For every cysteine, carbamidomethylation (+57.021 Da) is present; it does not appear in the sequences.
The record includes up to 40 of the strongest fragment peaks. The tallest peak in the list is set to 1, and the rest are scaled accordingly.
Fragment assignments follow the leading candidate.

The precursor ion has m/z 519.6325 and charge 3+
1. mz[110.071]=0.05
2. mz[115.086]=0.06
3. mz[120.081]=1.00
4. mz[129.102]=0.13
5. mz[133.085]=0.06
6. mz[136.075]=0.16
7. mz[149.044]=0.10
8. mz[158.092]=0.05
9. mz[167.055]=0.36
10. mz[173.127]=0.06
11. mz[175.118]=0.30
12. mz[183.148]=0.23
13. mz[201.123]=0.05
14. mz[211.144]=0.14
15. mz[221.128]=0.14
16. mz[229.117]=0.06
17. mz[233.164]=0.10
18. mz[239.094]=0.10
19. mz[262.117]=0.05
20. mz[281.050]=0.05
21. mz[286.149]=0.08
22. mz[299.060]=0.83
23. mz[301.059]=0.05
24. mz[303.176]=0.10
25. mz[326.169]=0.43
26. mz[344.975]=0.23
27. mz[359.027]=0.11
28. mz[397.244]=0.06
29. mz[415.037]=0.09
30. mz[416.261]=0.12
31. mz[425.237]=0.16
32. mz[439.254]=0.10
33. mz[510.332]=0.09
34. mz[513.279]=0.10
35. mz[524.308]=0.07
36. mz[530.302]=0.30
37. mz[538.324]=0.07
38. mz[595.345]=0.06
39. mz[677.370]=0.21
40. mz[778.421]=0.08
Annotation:
120.081  F immonium
326.169  int. PLD
175.118  y1
530.302  y4
183.148  a2
677.370  y5
425.237  y7 2+
211.144  b2
416.261  y3
303.176  y2
439.254  b4
513.279  y4-NH3
778.421  y6
286.149  y2-NH3
524.308  int. PLDVV
538.324  b5
595.345  int. PLDVVA
229.117  int. LD
158.092  y1-NH3
201.123  int. LD-CO
262.117  int. FN
Peptide call: LPLDVVAATFNLQR (prob. 99%)
Modified residues: none
Molecular formula: C71H117N19O20
Matched intensity: 57%
Bonds covered: 10 of 13
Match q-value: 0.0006
Order not fixed by the main ion series: L1-P2, L3-D4, V6-A7

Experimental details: Enzymatic digestion was performed using trypsin. Method used for fragmentation: HCD.